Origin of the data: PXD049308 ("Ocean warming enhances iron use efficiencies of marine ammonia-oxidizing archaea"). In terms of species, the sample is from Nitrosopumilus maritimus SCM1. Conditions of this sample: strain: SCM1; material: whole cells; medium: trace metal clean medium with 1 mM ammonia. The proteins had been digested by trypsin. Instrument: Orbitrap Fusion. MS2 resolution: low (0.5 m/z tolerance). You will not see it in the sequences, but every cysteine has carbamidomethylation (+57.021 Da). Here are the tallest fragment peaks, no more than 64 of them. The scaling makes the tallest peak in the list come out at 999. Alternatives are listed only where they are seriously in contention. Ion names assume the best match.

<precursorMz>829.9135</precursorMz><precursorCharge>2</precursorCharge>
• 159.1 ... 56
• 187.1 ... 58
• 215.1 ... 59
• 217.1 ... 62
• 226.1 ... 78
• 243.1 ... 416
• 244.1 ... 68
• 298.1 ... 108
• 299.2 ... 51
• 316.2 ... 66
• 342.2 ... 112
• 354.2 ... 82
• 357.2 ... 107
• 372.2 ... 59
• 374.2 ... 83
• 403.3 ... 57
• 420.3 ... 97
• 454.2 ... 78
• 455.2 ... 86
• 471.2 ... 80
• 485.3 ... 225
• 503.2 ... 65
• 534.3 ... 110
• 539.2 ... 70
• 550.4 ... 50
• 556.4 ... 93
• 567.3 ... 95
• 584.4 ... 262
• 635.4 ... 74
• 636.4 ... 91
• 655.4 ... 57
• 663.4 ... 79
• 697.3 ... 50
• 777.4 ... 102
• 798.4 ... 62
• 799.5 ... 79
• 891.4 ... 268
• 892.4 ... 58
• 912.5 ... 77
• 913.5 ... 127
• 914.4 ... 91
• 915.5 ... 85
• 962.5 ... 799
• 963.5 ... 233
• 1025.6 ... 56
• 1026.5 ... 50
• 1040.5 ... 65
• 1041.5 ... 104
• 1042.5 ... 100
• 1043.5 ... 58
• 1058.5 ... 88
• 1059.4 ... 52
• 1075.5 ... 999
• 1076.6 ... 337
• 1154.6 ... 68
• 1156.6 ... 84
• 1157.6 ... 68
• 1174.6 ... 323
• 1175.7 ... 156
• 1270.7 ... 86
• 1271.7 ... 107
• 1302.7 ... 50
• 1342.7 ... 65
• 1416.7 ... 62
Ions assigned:
420.3,y3 +CLK
534.3,y4 +N
663.4,y5 +E
777.4,y6 +N
891.4,y7 +N
962.5,y8 +A
1075.5,y9 +I
1174.6,y10 +V
1302.7,y11 +Q
1416.7,y12 +N
243.1,b2 +IE
357.2,b3 +N
485.3,b4 +Q
584.4,b5 +V
697.3,b6 +I
403.3,y3-NH3
1058.5,y9-NH3
1156.6,y10-H2O
226.1,b2-NH3
567.3,b5-NH3
215.1,a2
556.4,a5
892.4,y7 M+1
963.5,y8 M+1
1059.4,y9-NH3 M+1
1076.6,y9 M+1
1175.7,y10 M+1
Leading candidate: IENQVIANNENCLK
Probability correct: 99%
Competing matches: none in contention
Modified residues: only the fixed ones
Chemical formula: C68H115N21O25S
Theoretical neutral mass: 1657.8094 Da
Share of listed intensity explained: 66%
Cleavages seen: 10 of 13
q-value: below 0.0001
Protein: Hydroxypyruvate reductase (Nmar_1111, A9A4M9)
Position in protein: 267-280
Protein's organism: Nitrosopumilus maritimus
Precursor neutral mass: 1657.812 Da
Residues the ladder does not order: I1-E2, C12-K14